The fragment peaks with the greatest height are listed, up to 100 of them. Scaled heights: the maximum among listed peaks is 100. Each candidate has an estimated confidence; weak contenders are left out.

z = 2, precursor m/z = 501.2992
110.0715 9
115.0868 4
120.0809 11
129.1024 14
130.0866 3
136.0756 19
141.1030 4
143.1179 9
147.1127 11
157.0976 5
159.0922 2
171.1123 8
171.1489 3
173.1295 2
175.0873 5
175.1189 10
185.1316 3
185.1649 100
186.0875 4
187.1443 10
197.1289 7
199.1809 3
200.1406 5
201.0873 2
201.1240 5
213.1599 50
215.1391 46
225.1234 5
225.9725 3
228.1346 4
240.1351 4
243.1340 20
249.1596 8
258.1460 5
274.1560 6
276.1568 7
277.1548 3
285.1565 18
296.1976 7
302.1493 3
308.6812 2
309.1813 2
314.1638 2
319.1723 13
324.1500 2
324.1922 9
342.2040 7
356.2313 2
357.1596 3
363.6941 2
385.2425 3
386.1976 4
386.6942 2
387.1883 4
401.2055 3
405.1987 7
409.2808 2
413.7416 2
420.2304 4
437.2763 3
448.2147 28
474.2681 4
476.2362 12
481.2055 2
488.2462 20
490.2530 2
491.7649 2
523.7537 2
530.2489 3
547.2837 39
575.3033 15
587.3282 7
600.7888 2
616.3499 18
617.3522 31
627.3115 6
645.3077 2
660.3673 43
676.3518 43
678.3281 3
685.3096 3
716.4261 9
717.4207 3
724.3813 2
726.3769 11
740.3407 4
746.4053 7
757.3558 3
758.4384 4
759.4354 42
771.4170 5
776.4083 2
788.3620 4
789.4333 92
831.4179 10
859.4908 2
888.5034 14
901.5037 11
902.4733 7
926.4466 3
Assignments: 147.11 [y1 +K], 276.16 [y2 +E], 405.20 [y3 +E], 476.24 [y4 +A], 575.30 [y5 +V], 676.35 [y6 +T], 789.43 [y7 +I], 888.50 [y8 +V], 213.16 [b2 +IV], 129.10 [y1-18], 130.09 [y1-17], 258.15 [y2-18], 387.19 [y3-18], 409.28 [b4-18], 185.16 [a2], 385.24 [ITVA internal], 401.21 [TVAE internal]
First choice: IVITVAEEK
Confidence: 99%
PTMs: none
Formula: C45H80N10O15
Monoisotopic mass: 1000.5805 Da
Error: +3.4 ppm
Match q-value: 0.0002
Probably mixed in: EIVLVEGSR (2+), giving 175.12 [y1], 243.13 [b2], 319.17 [y3], 342.20 [b3], 448.21 [y4], 547.28 [y5], 660.37 [y6], 759.44 [y7]

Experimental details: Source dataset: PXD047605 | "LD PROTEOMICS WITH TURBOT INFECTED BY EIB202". The sample comes from Scophthalmus maximus. Experimental condition: material: liver lipid droplets; time: 48 hours post-injection; treatment: PBS injection (control). enzyme=trypsin. MS2 spectra: HCD, acquired on Q Exactive HF.